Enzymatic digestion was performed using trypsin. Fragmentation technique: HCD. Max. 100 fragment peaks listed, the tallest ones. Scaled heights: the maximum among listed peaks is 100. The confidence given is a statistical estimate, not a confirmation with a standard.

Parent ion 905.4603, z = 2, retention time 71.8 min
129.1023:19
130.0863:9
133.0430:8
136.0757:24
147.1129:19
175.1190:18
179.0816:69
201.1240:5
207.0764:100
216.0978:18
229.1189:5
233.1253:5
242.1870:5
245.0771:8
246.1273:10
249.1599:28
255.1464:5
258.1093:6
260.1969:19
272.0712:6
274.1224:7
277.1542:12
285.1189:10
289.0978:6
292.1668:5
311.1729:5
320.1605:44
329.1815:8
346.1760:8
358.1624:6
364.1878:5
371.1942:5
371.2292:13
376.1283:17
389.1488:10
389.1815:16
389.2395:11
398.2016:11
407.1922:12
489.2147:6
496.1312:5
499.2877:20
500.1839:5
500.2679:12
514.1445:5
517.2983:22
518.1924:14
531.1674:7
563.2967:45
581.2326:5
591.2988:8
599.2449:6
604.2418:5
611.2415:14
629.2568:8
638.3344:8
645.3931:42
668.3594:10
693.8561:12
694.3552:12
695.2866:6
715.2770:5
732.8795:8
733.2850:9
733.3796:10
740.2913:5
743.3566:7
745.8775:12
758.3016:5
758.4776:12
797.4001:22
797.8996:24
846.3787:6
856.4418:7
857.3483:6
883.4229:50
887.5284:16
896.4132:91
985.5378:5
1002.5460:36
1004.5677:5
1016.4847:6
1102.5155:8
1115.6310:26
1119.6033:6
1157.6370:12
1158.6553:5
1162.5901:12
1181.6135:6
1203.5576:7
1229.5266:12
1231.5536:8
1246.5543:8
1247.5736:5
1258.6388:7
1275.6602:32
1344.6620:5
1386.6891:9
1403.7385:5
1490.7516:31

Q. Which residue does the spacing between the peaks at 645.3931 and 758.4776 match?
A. The interval measures 113.0845 and matches leucine or isoleucine (L/I), residue mass 113.0841.

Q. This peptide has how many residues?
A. A total of 14 residues.

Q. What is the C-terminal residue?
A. Lysine, i.e. K.

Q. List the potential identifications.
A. [Carbamyl]-YISQC[Carbamidomethyl]IDEIKQELK (very high)

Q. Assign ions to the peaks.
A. 129.10 [y1-H2O]; 130.09 [y1-NH3]; 133.04 [C(cam) immonium]; 136.08 [Y immonium]; 147.11 [y1]; 179.08 [a1]; 201.12 [internal IS]; 207.08 [b1]; 216.10 [internal SQ]; 229.12 [internal ID]; 242.19 [y2-H2O]; 245.08 [internal DE]; 246.13 [internal C[Carbamidomethyl]I-CO]; 258.11 [internal QE]; 260.20 [y2]; 274.12 [internal C[Carbamidomethyl]I]; 289.10 [internal QC[Carbamidomethyl]]; 292.17 [a2]; 311.17 [internal ISQ-H2O]; 320.16 [b2]; 329.18 [internal ISQ]; 358.16 [internal IDE]; 371.19 [internal QEL]; 371.23 [y3-H2O]; 376.13 [internal SQC[Carbamidomethyl]]; 389.15 [internal C[Carbamidomethyl]ID]; 389.18 [b3-H2O]; 389.24 [y3]; 407.19 [b3]; 489.21 [internal ISQC[Carbamidomethyl]]; 499.29 [y4-H2O]; 500.27 [y4-NH3]; 517.30 [y4]; 518.19 [internal C[Carbamidomethyl]IDE]; 638.33 [y10^2]; 645.39 [y5]; 693.86 [y11-NH3^2]; 694.36 [y11-NH3^2 M+1]; 695.29 [b5]; 745.88 [y12^2]; 758.48 [y6]; 1002.55 [y8]; 1115.63 [y9]; 1258.64 [y10-NH3]; 1275.66 [y10]; 1386.69 [y11-NH3]; 1490.75 [y12]

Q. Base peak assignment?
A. m/z 207.0764 represents b1, namely the first residue (Y), charge 1+.

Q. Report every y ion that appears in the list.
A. y1, y2, y3, y4, y5, y6, y8, y9, y10 and y12.

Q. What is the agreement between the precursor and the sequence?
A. Using the theoretical m/z of 905.4562, one obtains an error of +4.5 ppm.